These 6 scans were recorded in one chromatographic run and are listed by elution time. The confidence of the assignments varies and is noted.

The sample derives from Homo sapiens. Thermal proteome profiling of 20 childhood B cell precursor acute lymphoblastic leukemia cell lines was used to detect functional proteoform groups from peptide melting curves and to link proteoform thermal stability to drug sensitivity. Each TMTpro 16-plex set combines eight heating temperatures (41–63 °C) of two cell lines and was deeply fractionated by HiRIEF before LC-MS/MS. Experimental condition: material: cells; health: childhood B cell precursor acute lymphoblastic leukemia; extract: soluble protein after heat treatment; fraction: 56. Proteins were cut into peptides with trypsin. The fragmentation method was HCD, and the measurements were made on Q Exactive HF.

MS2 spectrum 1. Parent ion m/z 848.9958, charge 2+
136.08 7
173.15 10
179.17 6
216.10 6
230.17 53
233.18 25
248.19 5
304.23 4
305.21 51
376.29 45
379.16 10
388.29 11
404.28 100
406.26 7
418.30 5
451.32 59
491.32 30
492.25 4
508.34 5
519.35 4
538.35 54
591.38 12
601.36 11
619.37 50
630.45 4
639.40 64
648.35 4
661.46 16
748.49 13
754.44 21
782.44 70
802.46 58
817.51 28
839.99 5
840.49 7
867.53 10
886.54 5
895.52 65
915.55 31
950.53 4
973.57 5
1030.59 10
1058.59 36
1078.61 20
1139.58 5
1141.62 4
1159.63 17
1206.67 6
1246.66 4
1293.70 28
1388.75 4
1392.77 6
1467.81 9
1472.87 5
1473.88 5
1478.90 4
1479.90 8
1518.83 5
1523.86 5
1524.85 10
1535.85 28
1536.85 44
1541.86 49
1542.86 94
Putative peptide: [+304.2071]-VSQYLYTSK[+304.2071] (prob. 99%)
PTMs: a TMTpro tag on the N-terminus and a TMTpro tag on K9
Elemental formula: C66[13C]14H127N13[15N]4O22
Share of listed intensity explained: 64%
Interpreted peaks:
136.08 → imm(Y)
216.10 → int SQ
305.21 → whole tag
376.29 → a1
379.16 → int SQY
404.28 → b1
451.32 → y1
491.32 → b2
492.25 → int SQYL
538.35 → y2
591.38 → a3
601.36 → b3-18
619.37 → b3
639.40 → y3
754.44 → a4
782.44 → b4
802.46 → y4
839.99 → prec-18^2+
840.49 → prec-18^2+ isotope
867.53 → a5
895.52 → b5
915.55 → y5
1030.59 → a6
1058.59 → b6
1078.61 → y6
1141.62 → b7-18
1159.63 → b7
1206.67 → y7
1246.66 → b8
1293.70 → y8

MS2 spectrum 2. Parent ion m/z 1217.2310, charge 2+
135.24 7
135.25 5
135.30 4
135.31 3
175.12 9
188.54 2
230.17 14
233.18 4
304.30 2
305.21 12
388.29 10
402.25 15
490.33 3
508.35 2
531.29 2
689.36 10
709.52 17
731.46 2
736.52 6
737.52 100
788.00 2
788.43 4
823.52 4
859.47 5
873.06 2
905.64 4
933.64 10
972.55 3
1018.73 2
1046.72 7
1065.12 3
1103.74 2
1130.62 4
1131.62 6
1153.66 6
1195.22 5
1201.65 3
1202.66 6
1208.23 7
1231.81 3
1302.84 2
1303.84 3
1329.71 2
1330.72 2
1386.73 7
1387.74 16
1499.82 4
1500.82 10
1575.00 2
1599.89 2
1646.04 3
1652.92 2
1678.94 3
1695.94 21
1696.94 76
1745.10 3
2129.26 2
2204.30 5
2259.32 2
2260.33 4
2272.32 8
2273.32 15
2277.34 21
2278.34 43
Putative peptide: [+304.2071]-K[+304.2071]PVLGQAGTLAVGTEGGLR as its M+1 isotope (prob. 95%)
PTMs: a TMTpro tag on the N-terminus and a TMTpro tag on K1
Elemental formula: C95[13C]14H188N26[15N]4O31
Share of listed intensity explained: 65%
Interpreted peaks:
175.12 → y1
305.21 → whole tag
402.25 → y4
531.29 → y5
689.36 → y7
709.52 → a1
737.52 → b1
788.43 → y8
859.47 → y9
905.64 → a3
933.64 → b3
972.55 → y10
1018.73 → a4
1046.72 → b4
1103.74 → b5
1130.62 → y12
1131.62 → y12 isotope
1201.65 → y13
1202.66 → y13 isotope
1208.23 → prec-17^2+
1231.81 → b6
1302.84 → b7
1303.84 → b7 isotope
1329.71 → y14
1330.72 → y14 isotope
1386.73 → y15
1387.74 → y15 isotope
1499.82 → y16
1500.82 → y16 isotope
1695.94 → y18
1696.94 → y18 isotope

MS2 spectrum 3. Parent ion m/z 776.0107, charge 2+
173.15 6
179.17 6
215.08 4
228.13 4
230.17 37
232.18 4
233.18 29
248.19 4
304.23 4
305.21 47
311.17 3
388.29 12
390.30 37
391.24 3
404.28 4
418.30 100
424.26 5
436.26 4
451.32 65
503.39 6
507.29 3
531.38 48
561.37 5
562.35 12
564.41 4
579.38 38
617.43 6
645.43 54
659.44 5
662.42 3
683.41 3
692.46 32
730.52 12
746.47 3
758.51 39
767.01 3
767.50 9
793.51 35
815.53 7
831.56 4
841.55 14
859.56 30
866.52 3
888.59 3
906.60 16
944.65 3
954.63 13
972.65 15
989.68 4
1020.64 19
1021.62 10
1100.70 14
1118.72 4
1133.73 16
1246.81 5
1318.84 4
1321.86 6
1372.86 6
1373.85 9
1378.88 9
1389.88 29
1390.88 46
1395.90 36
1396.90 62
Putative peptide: [+304.2071]-LLNLTLQK[+304.2071] (prob. 99%)
PTMs: a TMTpro tag on the N-terminus and a TMTpro tag on K8
Elemental formula: C59[13C]14H129N13[15N]4O18
Share of listed intensity explained: 64%
Interpreted peaks:
228.13 → int LN
305.21 → whole tag
390.30 → a1
418.30 → b1
451.32 → y1
503.39 → a2
531.38 → b2
561.37 → y2-18
562.35 → y2-17
579.38 → y2
617.43 → a3
645.43 → b3
692.46 → y3
730.52 → a4
758.51 → b4
767.01 → prec-18^2+
767.50 → prec-17^2+
793.51 → y4
831.56 → a5
841.55 → b5-18
859.56 → b5
888.59 → y5-18
906.60 → y5
944.65 → a6
954.63 → b6-18
972.65 → b6
1020.64 → y6
1100.70 → b7
1133.73 → y7

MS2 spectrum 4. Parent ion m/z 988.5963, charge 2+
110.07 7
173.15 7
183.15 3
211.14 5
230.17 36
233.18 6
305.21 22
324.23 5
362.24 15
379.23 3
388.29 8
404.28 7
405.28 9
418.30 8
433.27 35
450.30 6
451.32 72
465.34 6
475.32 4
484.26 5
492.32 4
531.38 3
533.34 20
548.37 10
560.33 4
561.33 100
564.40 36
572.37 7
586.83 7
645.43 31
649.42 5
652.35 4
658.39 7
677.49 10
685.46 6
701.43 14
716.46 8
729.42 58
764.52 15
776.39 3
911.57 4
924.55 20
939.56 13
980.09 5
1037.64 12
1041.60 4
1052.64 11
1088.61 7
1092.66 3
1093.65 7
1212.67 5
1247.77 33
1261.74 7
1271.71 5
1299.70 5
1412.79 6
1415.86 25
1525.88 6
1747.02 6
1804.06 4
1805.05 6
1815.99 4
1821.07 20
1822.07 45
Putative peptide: [+304.2071]-GAQPAPLLC[+71.0371]SVLK[+304.2071] (prob. 70%)
Interpreted peaks:
183.15 → int PL-28
211.14 → int PL
305.21 → whole tag
324.23 → int PLL
362.24 → b1
379.23 → int PAPL
405.28 → a2
433.27 → b2
451.32 → y1
492.32 → int PAPLL
533.34 → a3
561.33 → b3
564.40 → y2
658.39 → b4
701.43 → a5
729.42 → b5
911.57 → a7
924.55 → y5
939.56 → b7
980.09 → prec-17^2+
1037.64 → y6
1052.64 → b8
1247.77 → y8
1412.79 → b11
1415.86 → y10
1525.88 → b12

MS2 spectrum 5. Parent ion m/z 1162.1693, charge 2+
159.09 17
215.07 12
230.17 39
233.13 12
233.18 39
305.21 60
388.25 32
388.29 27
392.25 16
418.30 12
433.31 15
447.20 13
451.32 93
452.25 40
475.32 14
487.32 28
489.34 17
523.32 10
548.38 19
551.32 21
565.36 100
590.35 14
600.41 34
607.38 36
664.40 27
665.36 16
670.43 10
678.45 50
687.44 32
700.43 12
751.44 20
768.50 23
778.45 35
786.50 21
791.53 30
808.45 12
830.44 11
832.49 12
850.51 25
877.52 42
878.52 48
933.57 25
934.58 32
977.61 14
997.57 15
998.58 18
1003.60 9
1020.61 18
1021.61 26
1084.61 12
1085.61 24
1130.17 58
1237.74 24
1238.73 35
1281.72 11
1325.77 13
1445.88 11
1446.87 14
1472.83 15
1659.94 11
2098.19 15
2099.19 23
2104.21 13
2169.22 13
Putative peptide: [+304.2071]-M[+15.9949]VLSVFSPYWLINK[+304.2071] as its M+2 isotope (prob. 99%)
PTMs: a TMTpro tag on the N-terminus, oxidation on M1 and a TMTpro tag on K14
Elemental formula: C99[13C]14H175N19[15N]4O26S
Share of listed intensity explained: 56%
Interpreted peaks:
159.09 → imm(W)
305.21 → whole tag
433.31 → y1-18
447.20 → int PYW
451.32 → y1
452.25 → b1
487.32 → b2-64
523.32 → a2
551.32 → b2
565.36 → y2
600.41 → b3-64
664.40 → b3
678.45 → y3
687.44 → b4-64
751.44 → b4
786.50 → b5-64
791.53 → y4
832.49 → b5-18
850.51 → b5
933.57 → b6-64
934.58 → b6-64 isotope
977.61 → y5
997.57 → b6
998.58 → b6 isotope
1020.61 → b7-64
1021.61 → b7-64 isotope
1084.61 → b7
1085.61 → b7 isotope
1237.74 → y7
1238.73 → y7 isotope

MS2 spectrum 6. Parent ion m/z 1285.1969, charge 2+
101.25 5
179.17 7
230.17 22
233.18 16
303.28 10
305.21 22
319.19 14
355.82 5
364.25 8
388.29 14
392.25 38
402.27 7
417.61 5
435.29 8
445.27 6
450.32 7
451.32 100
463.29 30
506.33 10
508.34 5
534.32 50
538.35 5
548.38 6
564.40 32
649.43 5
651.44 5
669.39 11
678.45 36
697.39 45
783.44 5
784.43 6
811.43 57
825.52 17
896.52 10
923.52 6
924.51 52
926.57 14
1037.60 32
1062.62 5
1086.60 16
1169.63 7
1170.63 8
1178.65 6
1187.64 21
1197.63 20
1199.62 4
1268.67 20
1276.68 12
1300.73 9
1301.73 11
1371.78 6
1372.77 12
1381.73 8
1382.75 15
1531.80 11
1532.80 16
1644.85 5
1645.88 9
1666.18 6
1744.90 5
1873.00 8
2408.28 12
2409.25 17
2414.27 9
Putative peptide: [+304.2071]-SAAYNLLC[+57.0215]ALTC[+57.0215]TFNLK[+304.2071] as its M+1 isotope (prob. 99%)
PTMs: a TMTpro tag on the N-terminus, carbamidomethylation on C8, carbamidomethylation on C12 and a TMTpro tag on K17
Elemental formula: C102[13C]14H188N24[15N]4O32S2
Share of listed intensity explained: 74%
Interpreted peaks:
305.21 → whole tag
364.25 → a1
392.25 → b1
435.29 → a2
445.27 → b2-18
451.32 → y1
463.29 → b2
506.33 → a3
534.32 → b3
564.40 → y2
669.39 → a4
678.45 → y3
697.39 → b4
783.44 → a5
784.43 → a5 isotope
811.43 → b5
825.52 → y4
896.52 → a6
924.51 → b6
926.57 → y5
1037.60 → b7
1086.60 → y6
1169.63 → y7-18
1170.63 → y7-18 isotope
1187.64 → y7
1197.63 → b8
1268.67 → b9
1300.73 → y8
1301.73 → y8 isotope
1371.78 → y9
1372.77 → y9 isotope
1531.80 → y10
1532.80 → y10 isotope